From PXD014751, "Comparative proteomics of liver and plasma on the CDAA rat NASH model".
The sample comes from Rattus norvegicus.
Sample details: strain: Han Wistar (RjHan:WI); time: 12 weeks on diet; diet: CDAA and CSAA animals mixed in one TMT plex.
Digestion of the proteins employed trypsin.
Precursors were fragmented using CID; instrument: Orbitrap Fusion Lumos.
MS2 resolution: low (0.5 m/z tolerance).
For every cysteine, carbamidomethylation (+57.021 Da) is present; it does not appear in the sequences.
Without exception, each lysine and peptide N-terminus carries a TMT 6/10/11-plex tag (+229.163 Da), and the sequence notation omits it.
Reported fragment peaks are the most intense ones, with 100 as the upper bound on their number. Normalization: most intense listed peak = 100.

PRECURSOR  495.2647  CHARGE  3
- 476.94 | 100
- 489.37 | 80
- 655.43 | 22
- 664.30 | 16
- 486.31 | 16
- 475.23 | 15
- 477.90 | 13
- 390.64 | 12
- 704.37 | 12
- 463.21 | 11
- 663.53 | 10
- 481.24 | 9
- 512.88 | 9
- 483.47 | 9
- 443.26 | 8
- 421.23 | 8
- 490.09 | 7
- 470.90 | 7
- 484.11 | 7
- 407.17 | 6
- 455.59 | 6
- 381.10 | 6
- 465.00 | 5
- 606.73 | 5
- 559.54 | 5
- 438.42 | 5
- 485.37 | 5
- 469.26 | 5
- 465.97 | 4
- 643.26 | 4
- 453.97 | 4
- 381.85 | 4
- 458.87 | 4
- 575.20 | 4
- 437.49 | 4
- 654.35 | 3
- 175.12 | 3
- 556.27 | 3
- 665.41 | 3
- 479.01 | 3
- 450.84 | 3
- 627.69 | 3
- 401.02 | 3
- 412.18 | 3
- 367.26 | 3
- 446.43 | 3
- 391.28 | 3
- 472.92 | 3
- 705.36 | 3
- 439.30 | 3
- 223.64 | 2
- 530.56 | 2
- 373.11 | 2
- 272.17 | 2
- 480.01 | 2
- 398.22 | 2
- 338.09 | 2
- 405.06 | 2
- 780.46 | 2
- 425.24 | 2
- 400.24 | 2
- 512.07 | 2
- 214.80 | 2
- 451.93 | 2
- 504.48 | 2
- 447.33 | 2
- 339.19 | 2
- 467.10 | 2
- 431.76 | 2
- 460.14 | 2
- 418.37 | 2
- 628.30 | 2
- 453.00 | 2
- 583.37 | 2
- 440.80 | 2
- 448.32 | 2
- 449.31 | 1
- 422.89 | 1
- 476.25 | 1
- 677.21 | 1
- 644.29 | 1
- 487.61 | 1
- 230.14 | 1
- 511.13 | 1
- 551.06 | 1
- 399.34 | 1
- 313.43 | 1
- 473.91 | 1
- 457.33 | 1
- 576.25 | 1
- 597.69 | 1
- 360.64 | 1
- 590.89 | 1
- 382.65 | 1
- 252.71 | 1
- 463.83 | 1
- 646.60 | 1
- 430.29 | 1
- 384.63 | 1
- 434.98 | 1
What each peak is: y1 +R 175.12, y2 +P 272.17, y4 +GR 485.37, y5 +A 556.27, y6 +S 643.26, y7(2+) +H 390.64, b1 +H 367.26, b3 +HA 575.20, b4 +E 704.37, b10(2+) 655.43, b2-H2O 486.31, parent-H2O(3+) 489.37, b3 M+1 576.25, y6 M+1 644.29, b4 M+1 705.36
Top hit: HHAEHSAGRPR
P(correct): 99%
PTMs: only the fixed ones; Chemical formula: C59[13C]4H99N24[15N]O17; Backbone bonds with an ion: 8 of 10; Protein's organism: Rattus norvegicus